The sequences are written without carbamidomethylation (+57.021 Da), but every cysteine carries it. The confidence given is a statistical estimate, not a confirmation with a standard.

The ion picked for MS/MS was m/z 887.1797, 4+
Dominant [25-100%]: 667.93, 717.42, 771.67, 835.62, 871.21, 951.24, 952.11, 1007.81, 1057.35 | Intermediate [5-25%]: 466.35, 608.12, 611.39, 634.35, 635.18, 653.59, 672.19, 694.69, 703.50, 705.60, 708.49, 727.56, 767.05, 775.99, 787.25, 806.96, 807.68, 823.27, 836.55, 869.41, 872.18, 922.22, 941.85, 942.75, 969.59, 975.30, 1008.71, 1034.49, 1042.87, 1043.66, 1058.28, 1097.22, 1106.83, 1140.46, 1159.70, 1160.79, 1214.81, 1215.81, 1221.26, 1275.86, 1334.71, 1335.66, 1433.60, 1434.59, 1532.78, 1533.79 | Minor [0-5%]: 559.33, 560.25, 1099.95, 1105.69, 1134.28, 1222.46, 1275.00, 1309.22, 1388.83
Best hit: AGEYSDCHDADLVVICAGAAQKPGETRLDLVSK
Est. probability: 99%
Modifications: only the fixed ones; Formula: C149H241N43O53S2; Calculated mass: 3544.6926 Da; Mass error: -0.8 ppm; Bonds covered: 13 of 32; Protein match: L-lactate dehydrogenase 1 (ldh1, A6QDL6); Taxon: Staphylococcus aureus; Order not shown by the fragments: A1-E3, Y4-C7, H8-D11, G18-A19, A20-K22, P23-E25, T26-D29, L30-K33
Ions assigned:
* 951.24 = y(18)++
* 835.62 = y(16)++
* 1007.81 = y(19)++
* 1057.35 = y(20)++
* 871.21 = y(17)++
* 717.42 = b(13)++
* 667.93 = b(12)++
* 771.67 = y(14)++
* 672.19 = y(12)++ or y(19)+++
* 767.05 = b(14)++
* 1042.87 = y(29)+++ or y(9)-H2O
* 1034.49 = b(29)+++
* 1433.60 = b(13)
* 611.39 = b(11)++
* 1334.71 = b(12)
* 1106.83 = y(21)++
* 608.12 = y(11)++
* 1214.81 = y(11)
* 1097.22 = y(30)+++
* 1533.79 = b(14) iso1
* 1532.78 = b(14)
* 466.35 = y(8)++
* 1434.59 = b(13) iso1
* 775.99 = y(22)+++
* 922.22 = y(26)+++
* 1335.66 = b(12) iso1
* 1215.81 = y(11) iso1

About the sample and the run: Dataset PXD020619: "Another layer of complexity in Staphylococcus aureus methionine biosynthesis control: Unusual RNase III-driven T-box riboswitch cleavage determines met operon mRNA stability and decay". The sample is from Staphylococcus aureus subsp. aureus str. Newman. Sample conditions: strain: Newman; material: cells; medium: chemically defined medium without methionine; treatment: methionine addition after methionine deprivation; dose: 10 mM methionine. Protein cleavage by trypsin. Fragment m/z values are accurate only to about 0.5.